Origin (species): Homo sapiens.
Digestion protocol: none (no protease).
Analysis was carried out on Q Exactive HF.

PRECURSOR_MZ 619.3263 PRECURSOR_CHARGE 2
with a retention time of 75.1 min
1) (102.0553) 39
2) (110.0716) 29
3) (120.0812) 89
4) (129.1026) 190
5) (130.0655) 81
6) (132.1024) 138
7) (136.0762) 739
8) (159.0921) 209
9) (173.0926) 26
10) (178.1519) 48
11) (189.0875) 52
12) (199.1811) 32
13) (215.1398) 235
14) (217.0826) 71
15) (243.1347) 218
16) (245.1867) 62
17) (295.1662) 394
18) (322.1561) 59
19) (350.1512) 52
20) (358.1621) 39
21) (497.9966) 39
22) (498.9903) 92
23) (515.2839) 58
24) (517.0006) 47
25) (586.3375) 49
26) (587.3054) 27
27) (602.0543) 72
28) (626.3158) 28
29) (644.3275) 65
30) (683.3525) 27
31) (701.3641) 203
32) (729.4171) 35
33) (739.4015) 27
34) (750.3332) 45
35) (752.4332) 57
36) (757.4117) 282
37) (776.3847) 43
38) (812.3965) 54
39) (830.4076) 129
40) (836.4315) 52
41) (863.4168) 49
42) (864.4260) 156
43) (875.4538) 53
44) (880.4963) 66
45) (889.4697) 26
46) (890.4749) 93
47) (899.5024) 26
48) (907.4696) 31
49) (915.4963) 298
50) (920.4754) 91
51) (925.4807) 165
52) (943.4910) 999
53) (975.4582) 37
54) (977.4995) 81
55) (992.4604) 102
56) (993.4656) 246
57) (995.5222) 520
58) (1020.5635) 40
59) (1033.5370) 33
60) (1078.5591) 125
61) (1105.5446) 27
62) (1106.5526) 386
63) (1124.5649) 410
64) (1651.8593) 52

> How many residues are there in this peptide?
The peptide has 10 residues.

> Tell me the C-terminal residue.
The residue is leucine or isoleucine (L/I).

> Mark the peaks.
  132.1024 y1 +L
  295.1662 y2 +Y
  880.4963 y7
  995.5222 y8 +D
  1124.5649 y9 +E
  243.1347 b2 +IE
  358.1621 b3 +D
  587.3054 b5 +KT
  644.3275 b6 +G
  757.4117 b7 +L
  943.4910 b8 +W
  1106.5526 b9 +Y
  626.3158 b6-H2O
  739.4015 b7-H2O
  925.4807 b8-H2O
  215.1398 a2
  729.4171 a7
  915.4963 a8
  1078.5591 a9
  322.1561 int WY-CO
  350.1512 int WY
  102.0553 Imm-E
  136.0762 Imm-Y
  159.0921 Imm-W

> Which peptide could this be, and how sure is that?
IEDKTGLWYL (0.99)

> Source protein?
Sodium-coupled neutral amino acid symporter 2 (SLC38A2, Q96QD8), residues 183 to 192.